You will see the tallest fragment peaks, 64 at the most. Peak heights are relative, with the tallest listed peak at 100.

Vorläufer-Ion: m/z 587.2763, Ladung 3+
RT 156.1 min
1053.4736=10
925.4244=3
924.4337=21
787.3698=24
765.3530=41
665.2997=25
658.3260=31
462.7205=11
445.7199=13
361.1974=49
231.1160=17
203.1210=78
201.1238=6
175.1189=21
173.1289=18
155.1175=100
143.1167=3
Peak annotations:
mz,ion
175.12,y1
361.20,y2
658.33,y5
787.37,y6
924.43,y7
462.72,y7++
1053.47,y8
665.30,y10++
765.35,y12++
231.12,b2
203.12,a2
173.13,internal-SL-CO
201.12,internal-SL
Rank 1: VMSLFEEHEAPEWR
Estimated probability: 0.99
Backbone bonds with an ion: 8 of 13 | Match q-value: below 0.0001 | Protein: Uncharacterized protein (PP_5488, A0A140FW42) | Protein positions: 10-23 | Organism: Pseudomonas putida | Neutral mass: 1758.807 Da

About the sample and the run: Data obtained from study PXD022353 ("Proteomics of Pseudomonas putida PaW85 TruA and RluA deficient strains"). The origin of the sample is Pseudomonas putida KT2440. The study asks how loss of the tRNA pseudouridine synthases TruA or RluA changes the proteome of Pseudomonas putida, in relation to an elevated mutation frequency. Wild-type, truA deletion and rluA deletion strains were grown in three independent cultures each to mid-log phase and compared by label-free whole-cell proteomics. Sample conditions: strain: PaW85 (KT2440 isogenic); material: whole cells; genotype: wild type; medium: M9 glucose + casamino acids; time: mid-log phase. Protease used: trypsin. Instrument of acquisition: LTQ Orbitrap XL.